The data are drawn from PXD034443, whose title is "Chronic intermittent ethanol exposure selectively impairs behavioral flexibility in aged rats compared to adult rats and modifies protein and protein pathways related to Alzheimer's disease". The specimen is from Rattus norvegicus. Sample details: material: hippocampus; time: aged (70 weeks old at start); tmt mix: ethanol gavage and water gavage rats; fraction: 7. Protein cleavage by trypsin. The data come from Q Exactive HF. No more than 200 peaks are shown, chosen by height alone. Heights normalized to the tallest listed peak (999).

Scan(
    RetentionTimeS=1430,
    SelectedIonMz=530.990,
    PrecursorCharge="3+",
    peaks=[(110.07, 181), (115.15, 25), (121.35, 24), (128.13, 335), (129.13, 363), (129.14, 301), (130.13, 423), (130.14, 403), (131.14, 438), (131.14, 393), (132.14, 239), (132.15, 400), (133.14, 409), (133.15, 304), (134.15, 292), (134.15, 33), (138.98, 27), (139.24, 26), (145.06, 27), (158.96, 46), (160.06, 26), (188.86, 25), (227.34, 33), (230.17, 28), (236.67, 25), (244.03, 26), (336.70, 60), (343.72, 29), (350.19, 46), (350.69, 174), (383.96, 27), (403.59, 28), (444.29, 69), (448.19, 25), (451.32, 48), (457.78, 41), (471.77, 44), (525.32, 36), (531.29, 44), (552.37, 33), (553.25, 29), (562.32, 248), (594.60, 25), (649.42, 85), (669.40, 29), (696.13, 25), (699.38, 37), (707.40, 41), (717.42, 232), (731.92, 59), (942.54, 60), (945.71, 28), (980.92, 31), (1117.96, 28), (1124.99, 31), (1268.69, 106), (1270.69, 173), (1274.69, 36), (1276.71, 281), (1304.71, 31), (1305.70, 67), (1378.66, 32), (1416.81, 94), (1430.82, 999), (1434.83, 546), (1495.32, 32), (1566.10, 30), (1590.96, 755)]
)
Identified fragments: {"451.32": "y1 +K[TMTpro]", "552.37": "y2 +T", "649.42": "y3 +P", "343.72": "b3++ +[TMTpro]-RPQ", "942.54": "b5 +QQ", "471.77": "b5++", "669.40": "b3-NH3", "562.32": "b7-NH3++", "525.32": "p-NH3+++", "1590.96": "p", "128.13": "tag reporter", "129.13": "tag reporter", "129.14": "tag reporter", "130.13": "tag reporter", "130.14": "tag reporter", "131.14": "tag reporter", "131.14": "tag reporter", "132.14": "tag reporter", "132.15": "tag reporter", "133.14": "tag reporter", "133.15": "tag reporter", "134.15": "tag reporter", "134.15": "tag reporter"}
Best hit: [TMTpro]-RPQQQPTK[TMTpro] (90%)
PTMs: a TMTpro tag on the N-terminus and a TMTpro tag on K8; Calculated monoisotopic mass: 1589.9499 Da; Matched intensity: 59%; Bond coverage: 4 of 7; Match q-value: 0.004; Protein: Thioredoxin-related transmembrane protein 1 (Tmx1, A0A8I6A1Z5); Order taken from the database: R1-Q3